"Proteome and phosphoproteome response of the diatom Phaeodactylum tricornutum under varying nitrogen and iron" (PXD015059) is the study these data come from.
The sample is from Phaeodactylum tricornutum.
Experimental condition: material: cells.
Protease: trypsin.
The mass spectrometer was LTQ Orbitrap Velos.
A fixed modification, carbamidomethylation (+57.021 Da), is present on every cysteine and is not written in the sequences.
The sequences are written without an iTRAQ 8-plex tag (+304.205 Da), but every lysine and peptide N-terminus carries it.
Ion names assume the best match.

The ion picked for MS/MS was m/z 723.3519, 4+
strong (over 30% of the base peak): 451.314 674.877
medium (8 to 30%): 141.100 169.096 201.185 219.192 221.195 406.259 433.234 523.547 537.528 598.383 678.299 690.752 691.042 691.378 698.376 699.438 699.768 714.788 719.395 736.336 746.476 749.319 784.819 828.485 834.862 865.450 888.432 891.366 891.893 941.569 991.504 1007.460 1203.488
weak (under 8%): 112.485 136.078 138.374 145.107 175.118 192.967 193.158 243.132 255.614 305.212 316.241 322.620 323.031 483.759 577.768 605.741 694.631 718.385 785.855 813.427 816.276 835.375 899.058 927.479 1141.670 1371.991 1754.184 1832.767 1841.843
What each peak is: 451.314 y1 +K | 598.383 y2 +F | 699.438 y3 +T | 828.485 y4 +E | 941.569 y5 +L | 699.768 b8 2+ | 749.319 b9 2+ +V | 784.819 b10 2+ +A | 523.547 b10 3+ | 891.366 b12 2+ +VN | 305.212 cleaved tag
Candidate: HHES(ph)FDNM(ox)VAVNPALETFK 90%
Modified residues: phosphorylation on S4 and oxidation on M8 | Elemental formula: C111[13C]14H193N32[15N]2O40PS | Monoisotopic mass: 2889.3982 Da | Matched intensity: 22% | Bonds covered: 9 of 18 | Source protein: Uncharacterized protein (PHATRDRAFT_48011, B7G5N5) | Position in protein: 87-105 | Organism: Phaeodactylum tricornutum | Neutral mass: 2889.378 Da | Residues the ladder does not order: H1-M8, V11-N12, P13-A14